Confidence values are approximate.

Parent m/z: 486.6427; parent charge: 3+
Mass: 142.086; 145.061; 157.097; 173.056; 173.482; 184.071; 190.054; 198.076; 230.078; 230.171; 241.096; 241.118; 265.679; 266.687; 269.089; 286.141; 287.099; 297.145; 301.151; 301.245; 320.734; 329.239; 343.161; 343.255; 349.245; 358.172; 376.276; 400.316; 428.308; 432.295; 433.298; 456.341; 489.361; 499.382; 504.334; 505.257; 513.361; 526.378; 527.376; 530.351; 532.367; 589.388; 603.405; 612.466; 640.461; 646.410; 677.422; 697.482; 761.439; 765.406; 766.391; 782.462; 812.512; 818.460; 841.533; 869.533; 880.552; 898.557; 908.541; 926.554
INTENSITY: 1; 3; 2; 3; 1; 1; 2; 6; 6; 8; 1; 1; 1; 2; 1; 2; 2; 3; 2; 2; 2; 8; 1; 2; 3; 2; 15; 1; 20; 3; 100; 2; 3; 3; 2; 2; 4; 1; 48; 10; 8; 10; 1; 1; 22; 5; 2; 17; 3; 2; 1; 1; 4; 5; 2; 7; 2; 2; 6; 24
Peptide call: (+229.16)-VVVLGN(+0.98)GGVGK(+229.16), firm, 99%
Modified residues: a TMT 6/10/11-plex tag on the N-terminus, deamidation on N6 and a TMT 6/10/11-plex tag on K11; Formula: C60[13C]8H118N14[15N]2O18; Calculated mass: 1456.9019 Da; Intensity explained: 83%; Species: Chlamydomonas reinhardtii; Neutral mass: 1456.906 Da; Residues the ladder does not order: none
Fragment matches: y1 at 376.276, y2 at 433.298, y3 at 532.367, y3²⁺ at 266.687, y4 at 589.388, y5 at 646.410, y6 at 761.439, y7 at 818.460, b1 at 329.239, b2 at 428.308, b3 at 527.376, b4 at 640.461, b5 at 697.482, b6 at 812.512, b7 at 869.533, b8 at 926.554, b8-H2O at 908.541, a1 at 301.245, a2 at 400.316, a3 at 499.382, a4 at 612.466, a7 at 841.533, a8 at 898.557, int GN(+0.98)-CO at 145.061, int GV at 157.097, int GN(+0.98) at 173.056, int GN(+0.98)G at 230.078, int LGN(+0.98) at 286.141, int GN(+0.98)GG at 287.099, int LGN(+0.98)G at 343.161, tag ion at 230.171

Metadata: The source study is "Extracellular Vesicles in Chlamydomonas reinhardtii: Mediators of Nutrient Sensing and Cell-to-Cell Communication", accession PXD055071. Material from Chlamydomonas reinhardtii was analysed. Sample details: material: extracellular vesicles from culture medium. Proteins were subjected to digestion with trypsin. Spectra were acquired by HCD fragmentation; the instrument was Orbitrap Fusion.